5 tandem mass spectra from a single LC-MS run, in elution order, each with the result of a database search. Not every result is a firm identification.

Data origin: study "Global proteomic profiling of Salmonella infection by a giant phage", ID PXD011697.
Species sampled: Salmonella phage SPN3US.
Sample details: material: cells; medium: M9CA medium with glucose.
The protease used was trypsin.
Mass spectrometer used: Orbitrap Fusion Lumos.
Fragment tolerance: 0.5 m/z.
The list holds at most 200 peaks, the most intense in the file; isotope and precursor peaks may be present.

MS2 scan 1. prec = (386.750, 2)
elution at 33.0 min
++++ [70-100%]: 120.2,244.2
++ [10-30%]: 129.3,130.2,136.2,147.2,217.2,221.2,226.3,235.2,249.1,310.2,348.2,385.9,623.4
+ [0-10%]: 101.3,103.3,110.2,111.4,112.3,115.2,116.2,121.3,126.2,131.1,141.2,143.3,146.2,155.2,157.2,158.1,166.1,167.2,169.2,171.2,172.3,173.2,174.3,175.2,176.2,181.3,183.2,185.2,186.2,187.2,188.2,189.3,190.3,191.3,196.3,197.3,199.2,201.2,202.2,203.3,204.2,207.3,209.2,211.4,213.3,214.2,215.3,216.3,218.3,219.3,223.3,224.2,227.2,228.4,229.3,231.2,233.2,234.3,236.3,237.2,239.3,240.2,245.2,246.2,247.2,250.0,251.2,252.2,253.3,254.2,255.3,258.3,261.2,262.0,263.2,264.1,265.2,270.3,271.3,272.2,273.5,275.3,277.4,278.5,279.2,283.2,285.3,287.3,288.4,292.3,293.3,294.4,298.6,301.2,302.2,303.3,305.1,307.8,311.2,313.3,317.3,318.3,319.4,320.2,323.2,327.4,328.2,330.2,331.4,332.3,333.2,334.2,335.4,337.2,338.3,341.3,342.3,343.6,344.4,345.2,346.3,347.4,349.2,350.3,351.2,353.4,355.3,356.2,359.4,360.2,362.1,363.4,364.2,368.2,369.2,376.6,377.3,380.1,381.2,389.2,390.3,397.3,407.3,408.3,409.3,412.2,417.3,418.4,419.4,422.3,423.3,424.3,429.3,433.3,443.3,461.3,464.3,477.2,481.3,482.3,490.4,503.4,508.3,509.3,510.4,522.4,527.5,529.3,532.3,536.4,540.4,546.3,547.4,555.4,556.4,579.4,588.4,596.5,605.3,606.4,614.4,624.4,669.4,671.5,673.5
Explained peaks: none made
First choice: unassigned

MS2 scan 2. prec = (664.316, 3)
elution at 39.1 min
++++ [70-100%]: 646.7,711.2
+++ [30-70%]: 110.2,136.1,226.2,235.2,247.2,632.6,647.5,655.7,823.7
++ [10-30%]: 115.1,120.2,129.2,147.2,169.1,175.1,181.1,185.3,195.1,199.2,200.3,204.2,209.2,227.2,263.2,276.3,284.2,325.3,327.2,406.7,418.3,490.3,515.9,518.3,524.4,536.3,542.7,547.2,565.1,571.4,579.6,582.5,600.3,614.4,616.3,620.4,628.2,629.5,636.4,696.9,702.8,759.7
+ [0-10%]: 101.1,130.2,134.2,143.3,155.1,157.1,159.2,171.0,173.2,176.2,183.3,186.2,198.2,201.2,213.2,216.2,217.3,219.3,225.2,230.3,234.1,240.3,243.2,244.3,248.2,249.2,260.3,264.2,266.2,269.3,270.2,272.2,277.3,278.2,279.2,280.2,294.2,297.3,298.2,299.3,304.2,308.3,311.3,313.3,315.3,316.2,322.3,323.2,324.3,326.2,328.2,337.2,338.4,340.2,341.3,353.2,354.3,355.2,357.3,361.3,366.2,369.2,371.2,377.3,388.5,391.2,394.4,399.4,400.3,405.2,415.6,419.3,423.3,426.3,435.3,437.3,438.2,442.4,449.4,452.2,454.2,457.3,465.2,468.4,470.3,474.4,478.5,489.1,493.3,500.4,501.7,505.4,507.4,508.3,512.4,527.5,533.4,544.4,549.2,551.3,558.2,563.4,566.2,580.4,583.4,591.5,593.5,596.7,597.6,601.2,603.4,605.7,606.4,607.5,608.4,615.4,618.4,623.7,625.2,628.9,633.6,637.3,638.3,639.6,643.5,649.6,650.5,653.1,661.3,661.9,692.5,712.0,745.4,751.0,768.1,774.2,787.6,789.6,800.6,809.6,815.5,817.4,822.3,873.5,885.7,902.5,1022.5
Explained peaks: none made
First choice: no reliable match

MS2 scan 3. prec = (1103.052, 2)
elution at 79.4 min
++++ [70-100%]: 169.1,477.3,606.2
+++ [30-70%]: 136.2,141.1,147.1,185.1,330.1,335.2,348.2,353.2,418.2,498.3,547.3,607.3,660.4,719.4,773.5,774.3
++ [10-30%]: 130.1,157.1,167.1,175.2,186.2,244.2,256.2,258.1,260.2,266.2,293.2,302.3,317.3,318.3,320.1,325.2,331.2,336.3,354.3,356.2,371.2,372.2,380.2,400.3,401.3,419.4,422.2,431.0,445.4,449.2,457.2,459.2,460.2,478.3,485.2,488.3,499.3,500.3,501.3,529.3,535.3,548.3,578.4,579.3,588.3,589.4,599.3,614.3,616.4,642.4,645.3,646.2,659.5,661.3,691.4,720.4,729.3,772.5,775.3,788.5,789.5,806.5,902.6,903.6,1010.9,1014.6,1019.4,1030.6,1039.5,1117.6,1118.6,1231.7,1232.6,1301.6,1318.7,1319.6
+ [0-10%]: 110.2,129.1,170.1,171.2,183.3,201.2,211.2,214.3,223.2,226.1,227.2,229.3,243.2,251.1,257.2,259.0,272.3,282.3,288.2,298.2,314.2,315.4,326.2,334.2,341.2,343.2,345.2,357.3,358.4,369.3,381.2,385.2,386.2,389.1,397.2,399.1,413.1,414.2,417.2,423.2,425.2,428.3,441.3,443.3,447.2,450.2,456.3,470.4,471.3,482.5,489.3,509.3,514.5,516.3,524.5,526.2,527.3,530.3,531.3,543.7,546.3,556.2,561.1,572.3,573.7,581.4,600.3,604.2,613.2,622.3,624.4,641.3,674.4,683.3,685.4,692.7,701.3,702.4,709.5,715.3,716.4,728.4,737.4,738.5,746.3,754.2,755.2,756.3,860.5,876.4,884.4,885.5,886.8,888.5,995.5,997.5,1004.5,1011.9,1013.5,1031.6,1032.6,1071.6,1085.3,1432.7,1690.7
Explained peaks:
m/z 175.2: y1 +R
m/z 616.4: y4 +ERR
m/z 157.1: y1-H2O
m/z 314.2: y2-NH3
m/z 599.3: y4-NH3
m/z 334.2: a3
m/z 600.3: y4-NH3 iso1
First choice: M[Oxidation]TLWINGDWITGQGERRR
Reliability: 0.25
Close rivals: QMNIALSTDAWNADKSAAVAK [0.15]; something unlisted [0.60]
The evidence is split between these peptides.

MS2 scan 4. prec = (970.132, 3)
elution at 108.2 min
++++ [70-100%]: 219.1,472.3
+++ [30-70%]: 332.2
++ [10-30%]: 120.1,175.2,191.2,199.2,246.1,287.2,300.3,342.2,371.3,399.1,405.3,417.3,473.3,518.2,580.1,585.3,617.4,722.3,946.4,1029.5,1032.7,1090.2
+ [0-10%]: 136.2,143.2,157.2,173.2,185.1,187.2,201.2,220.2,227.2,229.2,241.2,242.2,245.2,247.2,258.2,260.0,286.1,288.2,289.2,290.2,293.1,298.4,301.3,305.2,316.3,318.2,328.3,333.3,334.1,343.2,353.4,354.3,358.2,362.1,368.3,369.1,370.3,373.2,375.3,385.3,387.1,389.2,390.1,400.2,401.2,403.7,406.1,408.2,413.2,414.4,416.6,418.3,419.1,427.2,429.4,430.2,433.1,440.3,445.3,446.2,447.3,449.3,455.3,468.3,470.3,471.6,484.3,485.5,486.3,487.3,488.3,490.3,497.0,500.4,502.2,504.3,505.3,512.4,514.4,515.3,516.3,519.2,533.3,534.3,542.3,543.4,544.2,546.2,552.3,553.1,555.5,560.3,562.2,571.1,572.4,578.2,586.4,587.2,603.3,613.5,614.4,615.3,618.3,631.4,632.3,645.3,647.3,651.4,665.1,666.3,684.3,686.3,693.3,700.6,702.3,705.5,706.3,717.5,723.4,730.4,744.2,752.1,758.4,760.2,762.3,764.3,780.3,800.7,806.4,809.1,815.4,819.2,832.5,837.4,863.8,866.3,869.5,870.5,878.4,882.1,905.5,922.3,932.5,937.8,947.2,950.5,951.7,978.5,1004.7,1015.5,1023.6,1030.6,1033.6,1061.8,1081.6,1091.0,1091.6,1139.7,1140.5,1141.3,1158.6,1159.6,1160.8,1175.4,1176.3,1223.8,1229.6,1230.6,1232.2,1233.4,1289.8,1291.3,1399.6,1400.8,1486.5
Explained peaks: none made
First choice: none found

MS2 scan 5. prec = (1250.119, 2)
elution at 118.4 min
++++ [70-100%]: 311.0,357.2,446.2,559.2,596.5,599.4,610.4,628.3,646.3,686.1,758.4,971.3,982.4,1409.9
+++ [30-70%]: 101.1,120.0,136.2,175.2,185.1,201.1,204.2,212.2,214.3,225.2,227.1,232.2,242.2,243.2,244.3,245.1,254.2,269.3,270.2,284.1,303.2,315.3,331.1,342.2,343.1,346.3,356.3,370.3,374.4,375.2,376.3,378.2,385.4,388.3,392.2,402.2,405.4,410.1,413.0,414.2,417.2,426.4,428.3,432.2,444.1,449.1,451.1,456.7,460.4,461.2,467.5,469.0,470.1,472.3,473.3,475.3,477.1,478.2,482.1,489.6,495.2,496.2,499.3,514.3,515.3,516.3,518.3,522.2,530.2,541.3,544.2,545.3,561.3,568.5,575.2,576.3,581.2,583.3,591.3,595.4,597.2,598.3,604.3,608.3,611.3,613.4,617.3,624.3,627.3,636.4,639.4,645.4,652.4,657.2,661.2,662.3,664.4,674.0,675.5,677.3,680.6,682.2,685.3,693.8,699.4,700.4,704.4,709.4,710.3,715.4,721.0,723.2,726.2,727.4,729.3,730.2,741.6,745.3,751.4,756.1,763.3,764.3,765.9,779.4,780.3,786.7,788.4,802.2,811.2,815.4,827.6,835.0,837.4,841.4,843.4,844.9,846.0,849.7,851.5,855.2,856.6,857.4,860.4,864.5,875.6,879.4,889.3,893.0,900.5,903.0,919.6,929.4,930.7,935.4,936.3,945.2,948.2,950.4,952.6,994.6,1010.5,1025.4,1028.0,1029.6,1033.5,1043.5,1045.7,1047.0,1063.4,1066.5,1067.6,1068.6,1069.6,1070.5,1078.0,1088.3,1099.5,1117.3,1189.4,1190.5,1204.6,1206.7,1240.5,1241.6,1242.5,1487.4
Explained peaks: none made
First choice: unknown